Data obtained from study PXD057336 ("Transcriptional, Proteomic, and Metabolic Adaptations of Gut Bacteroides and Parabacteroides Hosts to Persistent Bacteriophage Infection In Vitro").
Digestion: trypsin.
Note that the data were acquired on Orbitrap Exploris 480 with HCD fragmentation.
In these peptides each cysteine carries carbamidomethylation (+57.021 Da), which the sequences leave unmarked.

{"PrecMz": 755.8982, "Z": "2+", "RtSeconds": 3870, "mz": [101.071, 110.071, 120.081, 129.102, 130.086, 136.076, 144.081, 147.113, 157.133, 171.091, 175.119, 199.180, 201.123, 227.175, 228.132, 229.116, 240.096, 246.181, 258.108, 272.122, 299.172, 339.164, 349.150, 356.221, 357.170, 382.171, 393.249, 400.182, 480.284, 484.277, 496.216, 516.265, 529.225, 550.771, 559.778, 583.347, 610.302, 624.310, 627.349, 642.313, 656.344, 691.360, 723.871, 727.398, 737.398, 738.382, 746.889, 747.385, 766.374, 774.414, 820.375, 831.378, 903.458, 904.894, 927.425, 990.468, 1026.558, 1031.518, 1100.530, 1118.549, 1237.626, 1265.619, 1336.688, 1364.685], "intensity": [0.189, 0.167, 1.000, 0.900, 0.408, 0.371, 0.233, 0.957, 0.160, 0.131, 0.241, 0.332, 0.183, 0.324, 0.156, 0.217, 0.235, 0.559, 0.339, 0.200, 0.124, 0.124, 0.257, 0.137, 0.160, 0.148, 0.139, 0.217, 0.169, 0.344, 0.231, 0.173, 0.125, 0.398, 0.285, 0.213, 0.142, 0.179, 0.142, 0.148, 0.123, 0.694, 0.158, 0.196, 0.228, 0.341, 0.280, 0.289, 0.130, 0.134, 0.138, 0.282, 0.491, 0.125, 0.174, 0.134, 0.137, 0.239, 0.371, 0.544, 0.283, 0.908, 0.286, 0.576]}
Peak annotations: 147.113: y1 +K, 246.181: y2 +V, 393.249: y3 +F, 480.284: y4 +S, 227.175: b2 +LL, 627.349: b5 +RDE, 774.414: b6 +F, 903.458: b7 +E, 1031.518: b8 +Q, 516.265: b8++, 1118.549: b9 +S, 559.778: b9++, 1265.619: b10 +F, 1364.685: b11 +V, 129.102: y1-H2O, 130.086: y1-NH3, 1100.530: b9-H2O, 550.771: b9-H2O++, 624.310: b10-H2O++, 199.180: a2, 1237.626: a10, 1336.688: a11, 746.889: p-H2O++, 747.385: p-NH3++, 240.096: int(EQ-H2O), 258.108: int(EQ), 101.071: Q immonium, 120.081: F immonium
What it could be:
- LLRDEFEQSFVK | 50%
- ILRDEFEQSFVK | 50%
Measured neutral mass: 1509.782 Da